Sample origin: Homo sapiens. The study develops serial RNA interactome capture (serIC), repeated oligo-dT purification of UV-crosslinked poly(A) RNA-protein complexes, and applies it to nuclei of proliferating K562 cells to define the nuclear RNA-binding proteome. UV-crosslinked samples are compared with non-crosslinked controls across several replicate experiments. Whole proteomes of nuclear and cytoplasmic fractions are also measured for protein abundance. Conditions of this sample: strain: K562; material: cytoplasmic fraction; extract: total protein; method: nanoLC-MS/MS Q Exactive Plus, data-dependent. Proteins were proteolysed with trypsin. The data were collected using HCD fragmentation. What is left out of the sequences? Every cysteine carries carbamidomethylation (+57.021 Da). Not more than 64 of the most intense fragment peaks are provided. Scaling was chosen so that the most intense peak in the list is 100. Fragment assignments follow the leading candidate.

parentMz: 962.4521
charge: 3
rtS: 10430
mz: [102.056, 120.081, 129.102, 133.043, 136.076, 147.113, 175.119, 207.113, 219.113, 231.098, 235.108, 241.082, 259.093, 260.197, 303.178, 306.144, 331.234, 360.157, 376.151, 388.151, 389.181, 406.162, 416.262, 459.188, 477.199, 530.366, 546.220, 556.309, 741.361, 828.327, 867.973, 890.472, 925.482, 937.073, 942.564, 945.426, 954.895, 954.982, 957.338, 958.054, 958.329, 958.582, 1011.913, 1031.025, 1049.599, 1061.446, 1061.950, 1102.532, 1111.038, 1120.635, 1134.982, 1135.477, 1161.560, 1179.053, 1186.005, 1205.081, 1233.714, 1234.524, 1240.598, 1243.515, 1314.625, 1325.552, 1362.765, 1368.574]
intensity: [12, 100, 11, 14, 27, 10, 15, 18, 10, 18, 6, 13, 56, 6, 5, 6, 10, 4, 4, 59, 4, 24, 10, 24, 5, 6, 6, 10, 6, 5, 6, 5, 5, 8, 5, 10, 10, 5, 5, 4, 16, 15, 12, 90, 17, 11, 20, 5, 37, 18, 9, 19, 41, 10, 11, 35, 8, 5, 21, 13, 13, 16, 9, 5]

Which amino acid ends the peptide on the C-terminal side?
Lysine, K.

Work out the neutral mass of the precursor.
2884.334 Da, which is the difference m/z − 1.00728 multiplied by 3.

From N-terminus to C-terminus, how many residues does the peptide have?
Residues: 25.

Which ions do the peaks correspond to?
y1 at 147.113 | y2 at 260.197 | y3 at 331.234 | y5 at 530.366 | y9 at 1049.599 | y10 at 1120.635 | y11 at 1233.714 | y12 at 1362.765 | y18++ at 1031.025 | y19++ at 1111.038 | y20++ at 1161.560 | y21++ at 1205.081 | y22++ at 1240.598 | b2 at 259.093 | b3 at 406.162 | b4 at 477.199 | y1-H2O at 129.102 | y19-NH3++ at 1102.532 | b2-H2O at 241.082 | b3-H2O at 388.151 | b4-H2O at 459.188 | b5-H2O at 546.220 | a1 at 102.056 | a2 at 231.098 | internal AY-CO at 207.113 | internal FA at 219.113 | internal AY at 235.108 | internal FAS at 306.144 | F immonium at 120.081 | C(cam) immonium at 133.043 | Y immonium at 136.076

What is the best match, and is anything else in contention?
EEFASTCPDDEEIELAYEQVAKALK
Certainty: secure

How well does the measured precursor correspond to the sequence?
Theoretical m/z 962.4514; mass error +0.7 ppm.

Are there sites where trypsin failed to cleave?
The missed-cleavage count is 1, with no cut after K22.